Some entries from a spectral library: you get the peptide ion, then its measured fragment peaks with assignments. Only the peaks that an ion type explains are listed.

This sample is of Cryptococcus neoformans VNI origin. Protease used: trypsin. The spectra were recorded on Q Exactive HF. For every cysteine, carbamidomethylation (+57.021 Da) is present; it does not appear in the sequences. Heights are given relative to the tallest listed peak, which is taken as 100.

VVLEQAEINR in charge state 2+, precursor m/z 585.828
72.081 54 imm(V)
84.045 2 imm(E-H2O)
86.097 50 imm(L/I)
87.056 5 imm(N)
101.071 7 imm(Q)
102.055 4 imm(E)
171.149 89 a2
175.119 7 y1
185.165 7 int(VL-CO)
199.144 100 b2
213.160 5 int(VL)
215.139 12 int(LE-CO)
243.134 23 int(LE)
289.162 11 y2
312.228 23 b3
342.202 4 int(VLE)
365.695 3 y6^2
371.193 7 int(LEQ)
402.244 9 y3
430.215 2 y7^2
441.272 5 b4
486.759 5 y8^2
531.288 15 y4
602.326 26 y5
713.354 2 y6-NH3
730.383 20 y6
859.425 7 y7
972.511 5 y8
Probability correct: 99%

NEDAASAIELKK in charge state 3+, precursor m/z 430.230
60.045 9 imm(S)
84.045 7 imm(E-H2O)
84.081 13 imm(K-NH3)
86.097 100 imm(L/I)
87.056 26 a1
88.040 25 imm(D)
102.055 18 imm(E)
129.102 29 y1-H2O
130.086 6 y1-NH3
147.113 19 y1
216.098 21 a2
226.082 9 b2-H2O
227.066 4 b2-NH3
244.093 12 b2
258.108 6 int(DAA)
275.208 6 y2
315.712 5 y5^2
342.093 2 b3-NH3
351.231 5 y6^2
359.120 2 b3
388.292 10 y3
394.747 24 y7^2
421.261 2 y8-H2O^2
465.784 12 y9^2
499.324 4 y4-H2O
514.292 2 y10-H2O^2
517.336 20 y4
523.297 12 y10^2
570.216 2 b6-H2O
578.812 4 y11-H2O^2
587.820 2 y11^2
630.416 9 y5
701.456 5 y6
788.484 4 y7
Probability correct: 99%

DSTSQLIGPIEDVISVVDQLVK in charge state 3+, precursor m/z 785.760
70.066 6 imm(P)
72.081 100 imm(V)
74.061 5 y1^2
84.081 6 imm(K-NH3)
86.097 99 imm(L/I)
101.071 5 imm(Q)
102.055 2 imm(E)
127.087 2 int(GP-CO)
129.102 7 y1-H2O
130.086 15 y1-NH3
147.113 52 y1
155.081 5 int(GP)
159.113 5 int(SV-CO)
171.076 2 int(ST-H2O)
173.129 2 int(IS-CO)
185.165 3 int(VI-CO)
187.108 9 int(SV)
189.087 3 int(ST)
201.123 8 int(IS)
203.066 2 b2
213.160 3 int(VI)
215.103 3 int(DV)
216.098 4 int(SQ)
242.150 2 int(QL)
244.092 2 int(DQ)
245.077 5 int(ED)
246.181 19 y2
268.165 7 int(IGP)
286.103 15 b3-H2O
299.136 2 int(TSQ-H2O)
304.114 4 b3
317.146 3 int(TSQ)
329.182 4 int(SQL)
340.187 4 int(PIE)
343.161 3 int(VDQ)
344.145 4 int(EDV)
355.234 2 int(QLI)
357.177 4 int(DQL)
359.265 9 y3
373.135 13 b4-H2O
381.250 2 int(LIGP)
391.145 3 b4
397.208 9 int(GPIE)
404.177 2 int(STSQ)
430.230 2 int(TSQL)
442.266 2 int(SQLI)
455.213 5 int(PIED)
456.244 3 int(VDQL)
470.299 2 y4-NH3
487.324 11 y4
500.806 6 y9^2
501.194 10 b5-H2O
519.204 12 b5
554.280 5 int(PIEDV)
602.350 27 y5
604.292 3 a6
614.276 9 b6-H2O
615.267 5 b6-NH3
632.288 34 b6
701.419 45 y6
717.377 2 a7
727.362 9 b7-H2O
745.373 26 b7
800.487 14 y7
802.391 4 b8
805.953 3 y15^2
887.520 20 y8
1000.599 5 y9
Probability correct: 99%

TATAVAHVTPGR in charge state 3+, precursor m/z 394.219
72.081 12 imm(V)
74.061 44 a1
110.072 10 imm(H)
145.097 100 a2
155.082 3 b2-H2O
171.113 2 int(AV)
173.092 62 b2
175.119 3 y1
209.103 3 int(AH)
272.160 9 int(TAV)
274.138 2 b3
308.171 3 int(VAH)
329.193 17 y3
333.688 5 y6^2
343.197 3 int(ATAV)
369.206 5 y7^2
388.217 2 parent-H2O^3
407.240 2 int(VAHV)
418.738 5 y8^2
430.241 22 y4
454.259 5 y9^2
504.783 18 y10^2
529.310 21 y5
540.302 3 y11^2
540.804 3 y11^2+i
666.368 14 y6
737.404 7 y7
Probability correct: 99%